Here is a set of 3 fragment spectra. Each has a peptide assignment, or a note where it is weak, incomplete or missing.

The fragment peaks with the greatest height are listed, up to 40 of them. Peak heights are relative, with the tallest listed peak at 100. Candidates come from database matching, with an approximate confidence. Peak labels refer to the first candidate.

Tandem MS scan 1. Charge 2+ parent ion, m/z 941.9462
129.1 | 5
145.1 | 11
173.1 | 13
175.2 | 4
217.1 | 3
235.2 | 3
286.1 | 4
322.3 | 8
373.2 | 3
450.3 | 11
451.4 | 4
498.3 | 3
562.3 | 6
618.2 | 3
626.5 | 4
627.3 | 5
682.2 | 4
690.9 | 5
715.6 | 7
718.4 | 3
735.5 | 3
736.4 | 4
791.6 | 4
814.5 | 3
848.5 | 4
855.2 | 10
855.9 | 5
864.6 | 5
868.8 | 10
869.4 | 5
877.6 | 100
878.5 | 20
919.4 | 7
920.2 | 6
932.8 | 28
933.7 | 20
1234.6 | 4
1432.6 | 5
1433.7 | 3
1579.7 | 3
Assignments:
450.3,y3 +FRK
735.5,y5 +RE
864.6,y6 +E
626.5,y9^2 +EEE
690.9,y10^2 +E
855.2,y13^2 +LSE
173.1,b2 +TA
286.1,b3 +L
373.2,b4 +S
1432.6,b12
868.8,b14^2 +FR
129.1,y1-H2O
562.3,y4-NH3
718.4,y5-NH3
1234.6,y9-NH3
145.1,a2
932.8,p-H2O^2
451.4,y3 iso1
1433.7,b12 iso1
ID: TALSEEEEEEREFRK at M+1
Confidence: 0.99
Mods: none; Theoretical neutral mass: 1880.8752 Da; Matched intensity: 38%; Protein match: Midasin (MDN1, Q9NU22); Protein's organism: Homo sapiens; Measured neutral mass: 1881.878 Da (M+1 peak)

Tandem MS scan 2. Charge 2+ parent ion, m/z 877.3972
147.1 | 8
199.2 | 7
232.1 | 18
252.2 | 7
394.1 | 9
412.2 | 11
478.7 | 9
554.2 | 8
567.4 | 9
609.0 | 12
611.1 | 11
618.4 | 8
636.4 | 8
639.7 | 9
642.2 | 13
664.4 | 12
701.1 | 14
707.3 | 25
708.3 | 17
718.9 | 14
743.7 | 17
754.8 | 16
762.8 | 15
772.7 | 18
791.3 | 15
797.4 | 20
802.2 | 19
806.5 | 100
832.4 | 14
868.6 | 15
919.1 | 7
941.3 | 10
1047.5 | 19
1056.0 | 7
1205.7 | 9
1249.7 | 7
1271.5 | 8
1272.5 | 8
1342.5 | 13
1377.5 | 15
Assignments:
147.1,y1 +K
1271.5,y12
636.4,y12^2
1342.5,y13 +A
806.5,y16^2 +PTA
412.2,b5
1205.7,b13
1377.5,b15 +AT
797.4,y16-H2O^2
394.1,b5-H2O
707.3,b8 or y7
1047.5,y10 or b11
868.6,p-H2O^2
1272.5,y12 iso1
ID: AAPTAASDQPDSAATTEK with a sodium ion in place of a proton (+21.982 Da); the site is not settled
Confidence: 0.90
Protein match: Partner of Y14 and mago (PYM1, Q9BRP8); Protein's organism: Homo sapiens; Measured neutral mass: 1752.780 Da

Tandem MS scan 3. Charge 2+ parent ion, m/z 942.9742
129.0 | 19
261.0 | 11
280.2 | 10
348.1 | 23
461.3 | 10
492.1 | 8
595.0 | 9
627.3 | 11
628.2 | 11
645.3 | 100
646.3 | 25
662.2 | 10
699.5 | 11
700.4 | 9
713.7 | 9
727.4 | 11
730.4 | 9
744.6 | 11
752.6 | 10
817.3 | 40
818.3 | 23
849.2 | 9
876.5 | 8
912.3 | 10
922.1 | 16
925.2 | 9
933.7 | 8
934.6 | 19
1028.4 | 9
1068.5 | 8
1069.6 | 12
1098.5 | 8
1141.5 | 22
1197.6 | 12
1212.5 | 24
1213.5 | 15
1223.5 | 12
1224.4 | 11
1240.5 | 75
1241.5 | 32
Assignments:
261.0,y2 +NK
348.1,y3 +S
461.3,y4 +I
645.3,y6 +PS
744.6,y7 +V
1068.5,y10 +PNL
817.3,b8
1028.4,b10 +PN
1141.5,b11 +L
1240.5,b12 +V
129.0,y1-H2O
627.3,y6-H2O
727.4,y7-NH3
1223.5,b12-NH3
1212.5,a12
933.7,p-H2O^2
646.3,y6 iso1
818.3,b8 iso1
1224.4,b12-NH3 iso1
1241.5,b12 iso1
ID: [+43.0058]-GASGTREDPNLVPSISNK
Confidence: 0.30
Runners-up: anything else, 0.70
Measured neutral mass: 1883.934 Da

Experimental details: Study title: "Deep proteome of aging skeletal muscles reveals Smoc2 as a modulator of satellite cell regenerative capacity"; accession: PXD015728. The biological material was derived from Homo sapiens. The enzyme used for digestion was trypsin. For these measurements the instrument was Orbitrap Fusion Lumos. Fragment m/z values are accurate only to about 0.5.